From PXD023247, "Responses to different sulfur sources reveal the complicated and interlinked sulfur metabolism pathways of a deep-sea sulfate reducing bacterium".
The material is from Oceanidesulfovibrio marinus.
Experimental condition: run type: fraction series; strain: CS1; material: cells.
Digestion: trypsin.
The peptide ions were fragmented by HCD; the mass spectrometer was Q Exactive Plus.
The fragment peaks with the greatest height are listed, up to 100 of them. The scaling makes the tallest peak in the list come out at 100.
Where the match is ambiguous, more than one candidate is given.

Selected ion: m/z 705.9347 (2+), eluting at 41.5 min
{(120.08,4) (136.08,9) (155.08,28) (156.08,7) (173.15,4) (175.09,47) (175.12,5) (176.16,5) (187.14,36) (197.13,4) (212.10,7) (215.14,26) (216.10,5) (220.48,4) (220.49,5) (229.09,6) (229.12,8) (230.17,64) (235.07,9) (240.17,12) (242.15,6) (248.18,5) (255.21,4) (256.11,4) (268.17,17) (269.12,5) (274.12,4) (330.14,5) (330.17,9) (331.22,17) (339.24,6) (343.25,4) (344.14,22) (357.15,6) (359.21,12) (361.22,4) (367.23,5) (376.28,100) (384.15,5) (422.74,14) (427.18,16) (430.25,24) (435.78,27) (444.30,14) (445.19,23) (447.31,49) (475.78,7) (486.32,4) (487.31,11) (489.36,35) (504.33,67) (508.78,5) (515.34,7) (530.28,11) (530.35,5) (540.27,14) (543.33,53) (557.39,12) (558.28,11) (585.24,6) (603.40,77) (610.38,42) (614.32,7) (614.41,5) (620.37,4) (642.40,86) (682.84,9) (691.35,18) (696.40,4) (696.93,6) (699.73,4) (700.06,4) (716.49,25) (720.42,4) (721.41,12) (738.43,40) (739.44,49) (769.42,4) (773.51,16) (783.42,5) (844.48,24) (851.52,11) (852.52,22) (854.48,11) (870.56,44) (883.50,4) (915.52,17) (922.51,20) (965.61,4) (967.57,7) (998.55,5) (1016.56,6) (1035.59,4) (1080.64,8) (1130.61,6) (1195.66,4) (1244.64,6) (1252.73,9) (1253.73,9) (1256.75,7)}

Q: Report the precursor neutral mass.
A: Subtract 1.00728 from the m/z and multiply the result by 2: 1409.855 Da.

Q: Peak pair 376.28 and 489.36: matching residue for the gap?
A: Subtraction gives 113.08, which matches the residue mass of leucine or isoleucine (L/I) (113.08).

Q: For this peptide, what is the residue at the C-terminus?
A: Lysine, symbol K.

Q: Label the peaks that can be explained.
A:
y1 376.28
y2 489.36
y5 854.48
y6 967.57
y7 1080.64
b1 331.22
b2 444.30
b3 557.39
b6 922.51
b7 1035.59
y6-NH3^2+ 475.78
p-H2O^2+ 696.93
Y immonium 136.08
cleaved tag 230.17

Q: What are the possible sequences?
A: (+229.16)-TILSYDIK(+229.16)
Assignment confidence: 0.95

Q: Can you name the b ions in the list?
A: b1, b2, b3, b6 and b7.

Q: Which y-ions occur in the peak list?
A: y1, y2, y5, y6 and y7.

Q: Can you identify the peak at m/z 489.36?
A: What appears at m/z 489.36 is y2, namely the last 2 residues (IK), charge 1+.

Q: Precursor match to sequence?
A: Error in ppm: +0.9 (calculated m/z 705.9341).